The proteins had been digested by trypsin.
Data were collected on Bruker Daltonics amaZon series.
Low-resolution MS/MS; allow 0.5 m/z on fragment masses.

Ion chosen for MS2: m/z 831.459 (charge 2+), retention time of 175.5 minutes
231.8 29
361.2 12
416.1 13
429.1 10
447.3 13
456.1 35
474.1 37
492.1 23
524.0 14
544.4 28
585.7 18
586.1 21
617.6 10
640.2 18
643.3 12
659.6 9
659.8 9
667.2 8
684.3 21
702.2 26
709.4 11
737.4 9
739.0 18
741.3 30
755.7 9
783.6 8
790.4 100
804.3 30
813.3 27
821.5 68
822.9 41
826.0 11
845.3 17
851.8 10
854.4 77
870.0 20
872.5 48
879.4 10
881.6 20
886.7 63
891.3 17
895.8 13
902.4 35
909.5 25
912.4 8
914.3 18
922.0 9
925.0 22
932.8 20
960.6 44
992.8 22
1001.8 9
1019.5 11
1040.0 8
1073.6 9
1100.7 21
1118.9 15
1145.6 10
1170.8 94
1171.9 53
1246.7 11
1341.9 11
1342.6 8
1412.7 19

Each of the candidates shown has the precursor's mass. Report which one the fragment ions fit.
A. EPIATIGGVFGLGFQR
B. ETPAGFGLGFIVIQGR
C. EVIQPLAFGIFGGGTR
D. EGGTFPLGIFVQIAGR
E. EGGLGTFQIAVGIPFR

The answer is D.

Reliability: 0.99
Marked peaks: 416.1 = y(4); 474.1 = b(5)-H2O; 492.1 = b(5); 544.4 = y(5); 586.1 = y(11)^2+; 643.3 = y(6); 659.6 = y(12)^2+; 684.3 = b(7)-H2O; 702.2 = b(7); 741.3 = b(8)-H2O; 790.4 = y(7); 822.9 = parent-H2O^2+; 854.4 = b(9)-H2O; 872.5 = b(9); 960.6 = y(9); 1019.5 = b(10); 1073.6 = y(10); 1170.8 = y(11); 1171.9 = y(11) isotope; 1246.7 = b(12); 1342.6 = b(13)-NH3; 1412.7 = b(14)-H2O